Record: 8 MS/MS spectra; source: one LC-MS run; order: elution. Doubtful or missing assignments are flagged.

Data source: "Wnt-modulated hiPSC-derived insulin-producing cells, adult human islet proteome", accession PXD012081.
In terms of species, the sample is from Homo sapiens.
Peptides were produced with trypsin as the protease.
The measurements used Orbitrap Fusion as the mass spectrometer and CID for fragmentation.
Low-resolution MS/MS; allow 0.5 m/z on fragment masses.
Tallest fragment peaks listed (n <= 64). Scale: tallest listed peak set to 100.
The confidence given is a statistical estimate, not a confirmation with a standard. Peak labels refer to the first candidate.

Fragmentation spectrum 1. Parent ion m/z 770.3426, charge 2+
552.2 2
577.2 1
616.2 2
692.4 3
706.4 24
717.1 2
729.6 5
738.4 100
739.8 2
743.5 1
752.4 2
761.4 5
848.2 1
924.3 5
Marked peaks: 616.2 y4+ | 924.3 b6+ | 761.4 precursor-H2O++
First choice: (tmt)-QSNSYDM(ox)FM(ox)R
How sure: about even

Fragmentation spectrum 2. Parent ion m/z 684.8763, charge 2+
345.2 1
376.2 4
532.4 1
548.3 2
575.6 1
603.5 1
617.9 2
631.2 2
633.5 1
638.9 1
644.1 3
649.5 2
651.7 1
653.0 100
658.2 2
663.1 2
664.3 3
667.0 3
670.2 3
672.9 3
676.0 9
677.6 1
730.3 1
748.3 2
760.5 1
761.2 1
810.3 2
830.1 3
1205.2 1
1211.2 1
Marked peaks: 376.2 y1+ +K(tmt) | 664.3 a4+ | 676.0 precursor-H2O++
First choice: (tmt)-DSM(ox)LETAK(tmt)
How sure: highly likely

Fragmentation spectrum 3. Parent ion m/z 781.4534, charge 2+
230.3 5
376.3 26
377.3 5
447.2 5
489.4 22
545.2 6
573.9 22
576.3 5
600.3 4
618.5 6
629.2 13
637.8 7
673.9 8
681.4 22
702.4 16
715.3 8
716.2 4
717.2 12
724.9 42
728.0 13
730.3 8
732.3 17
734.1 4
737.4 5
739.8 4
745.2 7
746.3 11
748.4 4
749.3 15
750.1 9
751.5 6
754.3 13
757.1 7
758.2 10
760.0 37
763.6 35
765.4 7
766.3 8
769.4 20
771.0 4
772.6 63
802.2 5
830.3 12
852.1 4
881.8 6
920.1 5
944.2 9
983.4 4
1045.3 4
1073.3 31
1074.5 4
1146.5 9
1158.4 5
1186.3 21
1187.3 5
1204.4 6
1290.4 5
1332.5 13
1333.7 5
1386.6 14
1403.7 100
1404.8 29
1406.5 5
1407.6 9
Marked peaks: 376.3 y1+ +K(tmt) | 489.4 y2+ +L | 618.5 y3+ +E | 732.3 y4+ +N | 545.2 y5++ +K(tmt) | 1146.5 y6+ +G | 573.9 y6++ | 637.8 y7++ +Q | 681.4 y8++ +S | 724.9 y9++ +S | 830.3 b6+ | 944.2 b7+ +N | 1073.3 b8+ +E | 1186.3 b9+ +L | 600.3 y3-H2O+ | 715.3 y4-NH3+ | 772.6 precursor-H2O++ | 377.3 y1+ M+1 | 716.2 y4-NH3+ M+1 | 1187.3 b9+ M+1
First choice: (ac)-ASSQGK(tmt)NELK(tmt)
How sure: almost certain

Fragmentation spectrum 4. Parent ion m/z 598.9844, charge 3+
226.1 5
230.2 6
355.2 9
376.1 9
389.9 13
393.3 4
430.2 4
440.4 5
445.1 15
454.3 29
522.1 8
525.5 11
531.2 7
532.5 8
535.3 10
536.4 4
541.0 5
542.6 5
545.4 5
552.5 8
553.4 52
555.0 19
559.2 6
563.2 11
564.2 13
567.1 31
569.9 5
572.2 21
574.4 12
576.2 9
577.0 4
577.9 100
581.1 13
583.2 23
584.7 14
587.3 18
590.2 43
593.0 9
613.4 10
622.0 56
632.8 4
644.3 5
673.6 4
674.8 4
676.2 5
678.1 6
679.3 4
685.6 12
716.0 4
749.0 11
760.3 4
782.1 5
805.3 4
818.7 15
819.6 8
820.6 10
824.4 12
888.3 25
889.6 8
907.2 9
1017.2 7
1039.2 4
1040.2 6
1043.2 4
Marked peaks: 430.2 y4+ | 531.2 y5+ +T | 644.3 y6+ +L | 888.3 y8+ +PM(ox) | 445.1 y8++ | 622.0 y11++ +PQE | 553.4 b3+ +(tmt)-VSH | 389.9 b5++ +PQ | 454.3 b6++ +E | 576.2 b8++ +PM(ox) | 632.8 b9++ +L | 535.3 b3-H2O+ | 593.0 precursor-H2O+++ | 536.4 b3-H2O+ M+1
First choice: (tmt)-VSHPQEPM(ox)LTASPR
How sure: highly likely

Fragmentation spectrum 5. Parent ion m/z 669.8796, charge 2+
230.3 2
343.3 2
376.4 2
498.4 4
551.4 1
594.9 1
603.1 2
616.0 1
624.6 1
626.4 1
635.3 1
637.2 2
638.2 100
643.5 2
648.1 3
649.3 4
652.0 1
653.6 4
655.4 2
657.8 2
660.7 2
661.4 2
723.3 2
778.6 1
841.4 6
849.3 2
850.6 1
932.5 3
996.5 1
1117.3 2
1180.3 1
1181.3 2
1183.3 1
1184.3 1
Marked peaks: 376.4 y1+ +K(tmt) | 649.3 y3+ +C(cam)L
First choice: (tmt)-LM(ox)AEC(cam)LK(tmt)
How sure: highly likely

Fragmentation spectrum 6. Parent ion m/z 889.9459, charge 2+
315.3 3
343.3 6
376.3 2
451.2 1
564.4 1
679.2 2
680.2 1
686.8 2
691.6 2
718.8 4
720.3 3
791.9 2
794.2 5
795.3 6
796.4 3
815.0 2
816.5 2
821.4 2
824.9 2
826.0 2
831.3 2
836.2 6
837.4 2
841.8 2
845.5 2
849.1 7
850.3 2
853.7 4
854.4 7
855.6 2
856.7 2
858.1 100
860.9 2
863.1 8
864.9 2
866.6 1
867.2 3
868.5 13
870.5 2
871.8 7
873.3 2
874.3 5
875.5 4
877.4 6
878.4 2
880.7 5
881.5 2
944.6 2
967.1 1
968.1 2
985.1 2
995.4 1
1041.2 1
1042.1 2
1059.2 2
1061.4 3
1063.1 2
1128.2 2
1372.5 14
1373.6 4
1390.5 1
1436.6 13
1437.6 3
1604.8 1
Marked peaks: 720.3 y5+ | 849.1 y6+ +E | 1436.6 y11+ | 718.8 y11++ | 343.3 b1+ +(tmt)-I | 315.3 a1+ | 850.3 y6+ M+1 | 1437.6 y11+ M+1
First choice: (tmt)-IPM(ox)ETLETWEER
How sure: highly likely

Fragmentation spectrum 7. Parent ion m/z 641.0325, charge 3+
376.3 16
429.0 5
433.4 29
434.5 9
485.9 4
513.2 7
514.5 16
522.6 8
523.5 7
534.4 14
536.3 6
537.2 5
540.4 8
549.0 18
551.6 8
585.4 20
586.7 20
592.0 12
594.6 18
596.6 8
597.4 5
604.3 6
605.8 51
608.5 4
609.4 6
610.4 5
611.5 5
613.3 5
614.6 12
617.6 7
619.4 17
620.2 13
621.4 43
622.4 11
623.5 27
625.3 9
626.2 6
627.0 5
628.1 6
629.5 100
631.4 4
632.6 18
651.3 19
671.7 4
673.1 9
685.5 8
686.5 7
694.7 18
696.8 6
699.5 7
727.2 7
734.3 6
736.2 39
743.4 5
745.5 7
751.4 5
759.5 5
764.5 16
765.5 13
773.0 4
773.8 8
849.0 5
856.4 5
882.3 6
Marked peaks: 376.3 y1+ +K(tmt) | 433.4 y2+ +G | 534.4 y3+ +T | 621.4 y4+ +S | 514.5 b8++ | 594.6 b9++ +C(cam) | 694.7 b11++ +IS | 585.4 b9-H2O++ | 736.2 b12-H2O++ | 764.5 b13-H2O++ | 434.5 y2+ M+1 | 622.4 y4+ M+1
First choice: (tmt)-GIITEINGC(cam)ISTGK(tmt)
How sure: highly likely

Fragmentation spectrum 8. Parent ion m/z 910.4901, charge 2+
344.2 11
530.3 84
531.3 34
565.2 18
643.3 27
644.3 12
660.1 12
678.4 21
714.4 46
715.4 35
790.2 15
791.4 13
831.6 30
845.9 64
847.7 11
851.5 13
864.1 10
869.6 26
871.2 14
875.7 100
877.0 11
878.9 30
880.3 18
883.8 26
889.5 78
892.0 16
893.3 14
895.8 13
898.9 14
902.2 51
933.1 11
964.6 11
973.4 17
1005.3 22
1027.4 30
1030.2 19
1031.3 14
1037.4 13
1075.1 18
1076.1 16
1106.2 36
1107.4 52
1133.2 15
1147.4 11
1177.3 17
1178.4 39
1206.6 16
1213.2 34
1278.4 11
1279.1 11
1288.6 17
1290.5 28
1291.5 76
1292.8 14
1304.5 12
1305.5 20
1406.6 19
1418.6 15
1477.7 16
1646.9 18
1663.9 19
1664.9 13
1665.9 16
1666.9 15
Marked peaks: 714.4 y6+ | 1030.2 y9+ +NSD | 1177.3 y10+ +F | 1290.5 y11+ +I | 344.2 b1+ +(tmt)-N | 530.3 b3+ +AD | 643.3 b4+ +I | 790.2 b5+ +F | 1106.2 b8+ +NSD | 1304.5 b10+ +VV | 973.4 b7-H2O+ | 902.2 precursor-NH3++ | 531.3 b3+ M+1 | 644.3 b4+ M+1 | 1031.3 y9+ M+1
First choice: (tmt)-NADIFNSDVVIVER
How sure: highly likely